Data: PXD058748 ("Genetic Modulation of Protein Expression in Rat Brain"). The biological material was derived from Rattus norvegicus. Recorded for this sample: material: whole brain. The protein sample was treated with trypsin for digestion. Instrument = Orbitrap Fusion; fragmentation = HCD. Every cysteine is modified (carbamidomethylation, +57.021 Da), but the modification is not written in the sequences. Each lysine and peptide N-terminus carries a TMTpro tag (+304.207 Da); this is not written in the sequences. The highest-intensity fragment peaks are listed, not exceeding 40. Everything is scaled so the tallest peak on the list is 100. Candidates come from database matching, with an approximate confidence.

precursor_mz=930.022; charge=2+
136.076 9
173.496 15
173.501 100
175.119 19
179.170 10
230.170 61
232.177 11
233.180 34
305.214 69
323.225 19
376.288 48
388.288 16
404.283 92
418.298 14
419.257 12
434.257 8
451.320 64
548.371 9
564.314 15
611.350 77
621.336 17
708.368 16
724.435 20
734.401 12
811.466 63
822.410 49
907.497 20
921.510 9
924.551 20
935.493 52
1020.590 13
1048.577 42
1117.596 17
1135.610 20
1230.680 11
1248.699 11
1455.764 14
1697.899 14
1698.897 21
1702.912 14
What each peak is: 451.320: y1 +K | 611.350: y2 +C | 724.435: y3 +I | 811.466: y4 +S | 924.551: y5 +L | 1455.764: y10 | 404.283: b1 +V | 564.314: b2 +C | 621.336: b3 +G | 708.368: b4 +S | 822.410: b5 +N | 935.493: b6 +L | 1048.577: b7 +L | 1135.610: b8 +S | 1248.699: b9 +I | 1117.596: b8-H2O | 1230.680: b9-H2O | 376.288: a1 | 907.497: a6 | 1020.590: a7 | 921.510: parent-NH3(2+) | 305.214: tag ion
Best match: VCGSNLLSICK (99%)
Mods: only the fixed ones | Neutral mass: 1858.029 Da | Residues the ladder does not order: none